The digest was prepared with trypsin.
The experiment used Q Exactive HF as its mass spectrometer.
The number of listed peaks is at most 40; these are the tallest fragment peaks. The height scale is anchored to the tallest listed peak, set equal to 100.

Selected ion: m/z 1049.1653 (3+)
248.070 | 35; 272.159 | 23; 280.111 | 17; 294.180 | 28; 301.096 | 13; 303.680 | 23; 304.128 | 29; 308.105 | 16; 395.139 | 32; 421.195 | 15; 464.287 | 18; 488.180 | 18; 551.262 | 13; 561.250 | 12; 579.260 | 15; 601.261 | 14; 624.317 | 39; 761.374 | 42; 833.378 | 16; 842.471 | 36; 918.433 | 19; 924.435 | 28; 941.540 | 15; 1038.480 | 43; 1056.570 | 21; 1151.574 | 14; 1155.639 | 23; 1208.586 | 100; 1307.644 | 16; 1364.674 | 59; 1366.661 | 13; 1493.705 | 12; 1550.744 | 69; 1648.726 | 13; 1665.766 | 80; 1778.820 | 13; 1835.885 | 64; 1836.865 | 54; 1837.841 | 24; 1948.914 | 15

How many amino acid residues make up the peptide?
Its length is 29 residues.

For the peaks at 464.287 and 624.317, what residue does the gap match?
The separation is 160.030, consistent with cysteine (C) with carbamidomethylation at residue mass 160.031.

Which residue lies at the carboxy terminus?
It is lysine (K).

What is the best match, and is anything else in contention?
LASC[Carbamidomethyl]FIDSMATLGIN[Deamidated]GEGVGLNYHC[Carbamidomethyl]GLFK, probability 0.98

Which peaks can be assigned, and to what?
248.07 -> int(SC[Carbamidomethyl]); 272.16 -> b3; 280.11 -> int(C[Carbamidomethyl]F-CO); 294.18 -> y2; 308.11 -> int(C[Carbamidomethyl]F); 395.14 -> int(SC[Carbamidomethyl]F); 464.29 -> y4; 551.26 -> a5; 561.25 -> b5-H2O; 579.26 -> b5; 624.32 -> y5; 761.37 -> y6; 833.38 -> y15^2+; 918.43 -> y17^2+; 924.44 -> y7; 1038.48 -> y8; 1151.57 -> y9; 1208.59 -> y10; 1307.64 -> y11; 1364.67 -> y12; 1493.71 -> y13; 1550.74 -> y14; 1648.73 -> y15-NH3; 1665.77 -> y15; 1778.82 -> y16; 1835.89 -> y17

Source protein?
Alpha-1,4 glucan phosphorylase (glgP, A0AAX1K2T9), residues 109 to 137.

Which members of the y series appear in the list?
y2, y4, y5, y6, y7, y8, y9, y10, y11, y12, y13, y14, y15, y16 and y17.

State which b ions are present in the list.
b3 and b5.